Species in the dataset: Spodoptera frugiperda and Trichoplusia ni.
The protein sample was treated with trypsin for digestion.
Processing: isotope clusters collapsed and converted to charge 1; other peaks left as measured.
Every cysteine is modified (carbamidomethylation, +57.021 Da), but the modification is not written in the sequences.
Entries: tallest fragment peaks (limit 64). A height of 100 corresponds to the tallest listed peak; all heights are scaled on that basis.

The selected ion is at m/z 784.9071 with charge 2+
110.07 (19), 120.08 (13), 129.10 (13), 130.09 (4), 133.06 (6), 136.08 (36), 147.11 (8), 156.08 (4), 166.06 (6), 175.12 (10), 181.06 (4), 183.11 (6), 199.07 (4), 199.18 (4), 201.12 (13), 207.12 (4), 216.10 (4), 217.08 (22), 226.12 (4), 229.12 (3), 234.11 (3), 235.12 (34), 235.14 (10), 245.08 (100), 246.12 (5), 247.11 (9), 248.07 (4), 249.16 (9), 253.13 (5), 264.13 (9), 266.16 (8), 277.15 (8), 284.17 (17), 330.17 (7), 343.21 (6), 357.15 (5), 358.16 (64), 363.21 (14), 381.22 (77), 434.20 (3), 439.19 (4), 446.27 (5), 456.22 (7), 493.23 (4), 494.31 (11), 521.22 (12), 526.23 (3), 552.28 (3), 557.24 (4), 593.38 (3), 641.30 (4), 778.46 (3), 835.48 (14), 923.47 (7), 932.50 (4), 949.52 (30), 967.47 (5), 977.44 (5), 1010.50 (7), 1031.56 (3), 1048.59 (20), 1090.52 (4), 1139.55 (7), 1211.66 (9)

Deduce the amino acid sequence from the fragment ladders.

The precursor sits at m/z 784.9071 with charge 2+, so the neutral mass is 1567.800 Da.

Beginning at water plus a proton (19.018), read the y ions from the C-terminus:
y1 147.11: +128.09 = K
y2 284.17: +137.06 = H
y3 381.22: +97.05 = P
y4 494.31: +113.09 = L/I
y5 593.38: +99.07 = V
y7 778.46: +185.08 = possibly A + N, or G + Q
y8 835.48: +57.02 = G
y9 949.52: +114.04 = N
y10 1048.59: +99.07 = V
y11 1211.66: +163.07 = Y
MH+ - last y ion: 357.15 = a gap, not read here

b series, read from the N-terminus, starting from a proton (1.007):
b2 245.08: +244.07 = possibly D + E, or M(+15.99) + P
b3 358.16: +113.08 = L/I
b4 521.22: +163.06 = Y

What the steps support is [244.07 Da]LYVNG[185.08 Da]VLPHK; they leave the rest open. Read L as L or I.

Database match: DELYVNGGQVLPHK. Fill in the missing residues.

Gap 244.07 -> DE (244.070)
Gap 185.08 -> GQ (185.080)
Whole peptide: calculated 1567.799 Da, measured 1567.800.

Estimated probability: 0.99
Annotated peaks: y1 147.11, y2 284.17, y3 381.22, y4 494.31, y5 593.38, y7 778.46, y8 835.48, y9 949.52, y10 1048.59, y11 1211.66, b2 245.08, b3 358.16, b4 521.22, y1-H2O 129.10, y1-NH3 130.09, y2-H2O 266.16, y3-H2O 363.21, y9-NH3 932.50, y10-NH3 1031.56, a2 217.08, a3 330.17, a4 493.23, int(PH-CO) 207.12, int(PH) 235.12, int(LY-CO) 249.16, int(LY) 277.15, int(NGGQ) 357.15, imm. H 110.07, imm. Y 136.08